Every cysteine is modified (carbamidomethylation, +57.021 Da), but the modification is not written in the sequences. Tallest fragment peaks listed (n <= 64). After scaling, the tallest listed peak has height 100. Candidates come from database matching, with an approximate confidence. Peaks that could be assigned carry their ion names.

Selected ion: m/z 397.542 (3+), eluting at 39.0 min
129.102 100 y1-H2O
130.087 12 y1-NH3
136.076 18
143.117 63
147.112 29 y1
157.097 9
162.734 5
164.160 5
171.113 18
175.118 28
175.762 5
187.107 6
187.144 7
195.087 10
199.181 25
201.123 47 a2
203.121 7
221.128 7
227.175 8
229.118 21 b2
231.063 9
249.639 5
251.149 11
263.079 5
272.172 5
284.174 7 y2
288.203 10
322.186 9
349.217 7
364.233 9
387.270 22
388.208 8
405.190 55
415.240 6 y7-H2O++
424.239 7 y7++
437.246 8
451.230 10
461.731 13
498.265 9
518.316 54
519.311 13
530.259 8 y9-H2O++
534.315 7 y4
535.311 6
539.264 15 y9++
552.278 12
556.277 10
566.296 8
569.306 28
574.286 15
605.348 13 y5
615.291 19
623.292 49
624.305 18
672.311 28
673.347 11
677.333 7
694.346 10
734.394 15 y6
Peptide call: IDDLEAHLHK - very strong, 99%
Mods: none | Formula: C52H83N15O17 | Intensity explained: 29% | Cleavages seen: 8 of 9 | Order not fixed by the main ion series: H7-L8

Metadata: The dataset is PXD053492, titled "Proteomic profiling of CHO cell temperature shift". The sample material stems from Cricetulus griseus. Sample details: strain: CHO-K1 (monoclonal antibody producing); material: cells; medium: SFM-II; treatment: 37 °C (no shift). The protease here was trypsin. For these measurements the instrument was Orbitrap Eclipse and fragmentation was done by HCD.